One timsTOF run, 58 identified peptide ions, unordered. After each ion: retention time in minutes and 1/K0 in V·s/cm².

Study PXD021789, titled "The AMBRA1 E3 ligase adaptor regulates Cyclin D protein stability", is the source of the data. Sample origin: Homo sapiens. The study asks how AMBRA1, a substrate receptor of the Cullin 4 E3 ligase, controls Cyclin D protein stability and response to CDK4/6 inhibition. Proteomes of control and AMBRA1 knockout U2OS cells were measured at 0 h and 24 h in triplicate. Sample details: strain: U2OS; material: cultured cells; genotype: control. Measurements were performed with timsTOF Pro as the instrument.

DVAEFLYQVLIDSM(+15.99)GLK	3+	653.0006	44.9	0.910
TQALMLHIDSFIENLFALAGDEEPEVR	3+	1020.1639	46.8	1.038
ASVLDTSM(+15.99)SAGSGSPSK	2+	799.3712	8.6	1.025
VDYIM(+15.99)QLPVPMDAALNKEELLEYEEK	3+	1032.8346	30.5	1.096
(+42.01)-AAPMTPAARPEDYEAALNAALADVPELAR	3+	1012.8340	37.7	1.241
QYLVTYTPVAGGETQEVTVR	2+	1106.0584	21.8	1.242
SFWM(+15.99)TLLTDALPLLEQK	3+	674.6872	44.8	0.946
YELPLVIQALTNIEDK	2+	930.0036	38.9	1.167
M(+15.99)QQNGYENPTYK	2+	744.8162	6.8	1.004
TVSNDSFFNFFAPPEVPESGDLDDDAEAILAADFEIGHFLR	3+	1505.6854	45.8	1.261
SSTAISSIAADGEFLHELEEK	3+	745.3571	27.9	0.995
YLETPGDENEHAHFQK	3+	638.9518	9.9	0.859
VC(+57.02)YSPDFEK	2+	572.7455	12.9	0.886
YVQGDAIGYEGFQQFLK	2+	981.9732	28.1	1.171
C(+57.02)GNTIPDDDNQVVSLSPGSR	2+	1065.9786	17.8	1.188
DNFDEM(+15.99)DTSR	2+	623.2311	4.6	0.895
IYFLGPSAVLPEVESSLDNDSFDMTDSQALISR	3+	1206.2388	36.8	1.141
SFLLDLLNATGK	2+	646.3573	33.1	0.959
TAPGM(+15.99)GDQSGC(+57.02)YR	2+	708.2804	3.4	0.953
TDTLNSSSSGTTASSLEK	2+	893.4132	9.9	1.110
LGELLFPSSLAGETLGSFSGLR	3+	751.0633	37.3	1.020
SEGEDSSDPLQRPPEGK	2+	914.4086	8.7	1.080
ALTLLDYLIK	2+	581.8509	34.0	0.918
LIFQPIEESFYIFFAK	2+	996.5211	43.0	1.190
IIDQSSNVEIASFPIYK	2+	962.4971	25.0	1.152
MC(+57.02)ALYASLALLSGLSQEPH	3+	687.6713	38.4	1.010
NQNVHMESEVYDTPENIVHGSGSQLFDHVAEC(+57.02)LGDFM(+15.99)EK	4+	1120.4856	31.1	1.077
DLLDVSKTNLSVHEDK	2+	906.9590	36.6	1.209
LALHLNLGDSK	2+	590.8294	17.6	0.940
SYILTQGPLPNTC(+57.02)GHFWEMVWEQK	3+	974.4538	32.5	1.059
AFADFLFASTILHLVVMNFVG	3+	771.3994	47.3	1.023
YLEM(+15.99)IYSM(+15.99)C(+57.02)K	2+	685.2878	14.6	0.973
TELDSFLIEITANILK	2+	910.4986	45.6	1.141
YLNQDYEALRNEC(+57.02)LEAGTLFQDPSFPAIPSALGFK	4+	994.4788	36.5	1.098
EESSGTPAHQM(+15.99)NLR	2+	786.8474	1.1	1.009
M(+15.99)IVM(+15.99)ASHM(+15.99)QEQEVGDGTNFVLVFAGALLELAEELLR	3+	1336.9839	47.4	1.253
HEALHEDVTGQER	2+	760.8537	17.9	1.018
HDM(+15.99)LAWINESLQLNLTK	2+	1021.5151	28.1	1.205
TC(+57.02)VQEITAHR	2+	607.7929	7.5	0.923
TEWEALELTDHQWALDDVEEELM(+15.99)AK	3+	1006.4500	33.6	1.059
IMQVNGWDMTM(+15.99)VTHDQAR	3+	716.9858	20.6	0.994
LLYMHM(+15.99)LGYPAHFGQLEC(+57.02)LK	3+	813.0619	24.8	1.003
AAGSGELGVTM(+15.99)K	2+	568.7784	6.7	0.895
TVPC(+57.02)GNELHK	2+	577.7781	4.9	0.900
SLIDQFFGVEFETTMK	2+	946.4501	36.2	1.147
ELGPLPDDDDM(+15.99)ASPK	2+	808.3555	15.1	1.103
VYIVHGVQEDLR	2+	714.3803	15.6	1.030
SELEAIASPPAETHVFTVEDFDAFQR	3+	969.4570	29.6	1.048
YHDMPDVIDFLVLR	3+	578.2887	33.9	0.880
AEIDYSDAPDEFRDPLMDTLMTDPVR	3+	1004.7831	31.3	1.027
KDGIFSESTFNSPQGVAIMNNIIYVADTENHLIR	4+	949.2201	37.3	1.061
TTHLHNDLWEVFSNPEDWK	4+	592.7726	28.1	0.897
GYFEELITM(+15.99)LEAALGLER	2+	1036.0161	47.1	1.208
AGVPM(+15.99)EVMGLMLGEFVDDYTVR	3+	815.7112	40.6	1.067
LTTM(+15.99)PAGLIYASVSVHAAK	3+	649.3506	40.5	0.940
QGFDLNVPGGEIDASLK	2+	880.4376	25.3	1.119
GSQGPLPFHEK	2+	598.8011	10.9	0.919
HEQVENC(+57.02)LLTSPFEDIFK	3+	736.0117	30.6	0.911